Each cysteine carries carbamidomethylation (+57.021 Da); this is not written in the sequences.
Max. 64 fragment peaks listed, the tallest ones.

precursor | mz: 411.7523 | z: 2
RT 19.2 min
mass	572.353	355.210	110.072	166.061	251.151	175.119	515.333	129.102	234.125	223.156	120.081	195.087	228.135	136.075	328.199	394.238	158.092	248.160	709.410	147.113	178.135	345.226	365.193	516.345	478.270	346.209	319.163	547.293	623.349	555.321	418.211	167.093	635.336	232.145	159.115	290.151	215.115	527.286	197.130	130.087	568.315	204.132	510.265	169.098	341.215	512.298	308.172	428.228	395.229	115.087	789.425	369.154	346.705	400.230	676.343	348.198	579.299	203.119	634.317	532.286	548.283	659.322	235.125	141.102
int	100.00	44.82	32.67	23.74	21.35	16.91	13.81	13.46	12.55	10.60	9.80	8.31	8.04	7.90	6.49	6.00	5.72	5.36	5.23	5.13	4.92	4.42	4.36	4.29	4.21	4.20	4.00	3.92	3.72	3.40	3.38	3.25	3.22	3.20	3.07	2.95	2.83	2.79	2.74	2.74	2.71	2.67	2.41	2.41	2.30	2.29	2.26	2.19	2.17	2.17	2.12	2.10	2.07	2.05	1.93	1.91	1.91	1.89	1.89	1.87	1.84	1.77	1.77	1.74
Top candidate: IHGGILGR [99%]
Molecular formula: C36H63N13O9
Monoisotopic mass: 821.4872 Da
Error: +3.5 ppm
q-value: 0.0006
Order not fixed by the main ion series: L6-G7
Fragment matches: 110.072: immonium H, 158.092: y1-NH3, 167.093: internal-HG-CO, 175.119: y1, 195.087: internal-HG, 215.115: y2-NH3, 223.156: a2, 228.135: internal-GGI, 251.151: b2, 308.172: b3, 328.199: y3-NH3, 345.226: y3, 355.210: y7^2+, 365.193: b4, 515.333: y5, 555.321: y6-NH3, 572.353: y6, 709.410: y7

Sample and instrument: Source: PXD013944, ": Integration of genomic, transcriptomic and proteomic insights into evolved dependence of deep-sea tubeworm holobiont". Sample details: organism: Paraescarpia echinospica with endosymbiont; material: trophosome; setting: deep-sea cold seep. The protein sample was treated with trypsin for digestion. Note that the instrument was LTQ Orbitrap.